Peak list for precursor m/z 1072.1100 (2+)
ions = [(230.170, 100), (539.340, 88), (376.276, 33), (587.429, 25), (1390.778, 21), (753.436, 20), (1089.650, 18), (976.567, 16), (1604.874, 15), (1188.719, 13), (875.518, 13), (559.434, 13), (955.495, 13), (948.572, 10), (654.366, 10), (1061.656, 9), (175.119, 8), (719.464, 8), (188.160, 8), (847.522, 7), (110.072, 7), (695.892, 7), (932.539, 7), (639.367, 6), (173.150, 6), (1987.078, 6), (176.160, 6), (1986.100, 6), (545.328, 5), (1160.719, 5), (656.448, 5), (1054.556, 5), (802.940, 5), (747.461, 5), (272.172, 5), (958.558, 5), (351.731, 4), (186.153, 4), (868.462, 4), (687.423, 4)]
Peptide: (+229.16)-K(+229.16)C(+57.02)QTLVSDVDYK(+229.16), probability 0.99
Mods: a TMT 6/10/11-plex tag on the N-terminus, a TMT 6/10/11-plex tag on K1, carbamidomethylation on C2 and a TMT 6/10/11-plex tag on K12 | Precursor error: +4.3 ppm | Intensity explained: 84% | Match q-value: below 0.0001 | Observed mass: 2142.205 Da | Order not fixed by the main ion series: none
Explained peaks:
230.170,tag ion
539.340,y2
376.276,y1
587.429,b1
1390.778,b8
753.436,y4
1089.650,b5
976.567,b4
1604.874,b10
1188.719,b6
875.518,b3
559.434,a1
955.495,y6
948.572,a4
654.366,y3
1061.656,a5
719.464,a2
847.522,a3
695.892,b8++
1160.719,a6
1054.556,y7
802.940,b10++
747.461,b2
958.558,b4-H2O
868.462,y5

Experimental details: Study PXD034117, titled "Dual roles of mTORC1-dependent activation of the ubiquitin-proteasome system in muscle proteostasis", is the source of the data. Taxon: Mus musculus. Sample conditions: material: skeletal muscle. The protease used was trypsin. Note that the instrument was Q Exactive HF.